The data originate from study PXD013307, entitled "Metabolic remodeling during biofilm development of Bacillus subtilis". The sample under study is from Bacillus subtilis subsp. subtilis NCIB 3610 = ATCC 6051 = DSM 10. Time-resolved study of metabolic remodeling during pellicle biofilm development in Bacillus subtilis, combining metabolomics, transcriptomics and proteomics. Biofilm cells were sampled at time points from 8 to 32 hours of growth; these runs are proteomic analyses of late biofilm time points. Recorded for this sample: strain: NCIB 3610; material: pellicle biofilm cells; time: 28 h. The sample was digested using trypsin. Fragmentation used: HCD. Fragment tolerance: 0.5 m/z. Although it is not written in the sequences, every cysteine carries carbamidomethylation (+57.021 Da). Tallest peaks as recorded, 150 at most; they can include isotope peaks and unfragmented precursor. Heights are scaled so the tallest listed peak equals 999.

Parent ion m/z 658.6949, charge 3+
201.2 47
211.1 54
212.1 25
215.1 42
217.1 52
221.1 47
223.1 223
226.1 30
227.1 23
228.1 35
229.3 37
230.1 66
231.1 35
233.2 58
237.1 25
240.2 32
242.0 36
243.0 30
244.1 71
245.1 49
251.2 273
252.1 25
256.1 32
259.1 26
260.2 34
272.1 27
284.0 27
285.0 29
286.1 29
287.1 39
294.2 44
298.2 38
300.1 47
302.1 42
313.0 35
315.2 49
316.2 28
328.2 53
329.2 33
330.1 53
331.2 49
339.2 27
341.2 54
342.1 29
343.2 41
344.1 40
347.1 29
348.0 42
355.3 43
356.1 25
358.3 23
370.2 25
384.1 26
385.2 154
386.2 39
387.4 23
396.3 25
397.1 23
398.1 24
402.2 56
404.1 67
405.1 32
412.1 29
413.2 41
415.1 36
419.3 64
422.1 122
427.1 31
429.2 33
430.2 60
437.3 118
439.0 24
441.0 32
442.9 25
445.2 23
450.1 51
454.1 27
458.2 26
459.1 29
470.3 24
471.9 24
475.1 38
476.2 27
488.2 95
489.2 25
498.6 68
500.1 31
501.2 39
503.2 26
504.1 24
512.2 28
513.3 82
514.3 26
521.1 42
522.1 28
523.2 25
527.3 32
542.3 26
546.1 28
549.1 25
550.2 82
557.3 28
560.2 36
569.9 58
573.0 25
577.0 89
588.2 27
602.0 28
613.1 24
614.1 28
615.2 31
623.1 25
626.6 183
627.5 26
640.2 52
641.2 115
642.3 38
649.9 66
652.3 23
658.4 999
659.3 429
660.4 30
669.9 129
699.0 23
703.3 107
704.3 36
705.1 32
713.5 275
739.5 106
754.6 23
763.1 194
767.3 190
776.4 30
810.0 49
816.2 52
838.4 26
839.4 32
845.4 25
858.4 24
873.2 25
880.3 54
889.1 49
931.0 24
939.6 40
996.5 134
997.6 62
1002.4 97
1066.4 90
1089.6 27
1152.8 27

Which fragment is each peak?
385.2 -> y3 +PLR; 513.3 -> y4 +K; 626.6 -> y5 +L; 739.5 -> y6 +L; 838.4 -> y7 +V; 939.6 -> y8 +T; 996.5 -> y9 +G; 1152.8 -> y11 +GV; 577.0 -> y11 2+; 641.2 -> y12 2+ +E; 669.9 -> y13 2+ +G; 713.5 -> y14 2+ +S; 763.1 -> y15 2+ +V; 873.2 -> y17 2+ +GY; 230.1 -> b3 +GGD; 287.1 -> b4 +G; 450.1 -> b5 +Y; 549.1 -> b6 +V; 422.1 -> a5 or y12-H2O 3+; 386.2 -> y3 isotope; 514.3 -> y4 isotope; 627.5 -> y5 isotope; 997.6 -> y9 isotope

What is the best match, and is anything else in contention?
1. GGDGYVSGEGVGTVLLKPLR - 99%

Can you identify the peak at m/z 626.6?
m/z 626.6 is identified as y5, representing the last 5 residues (LKPLR), charge 1+.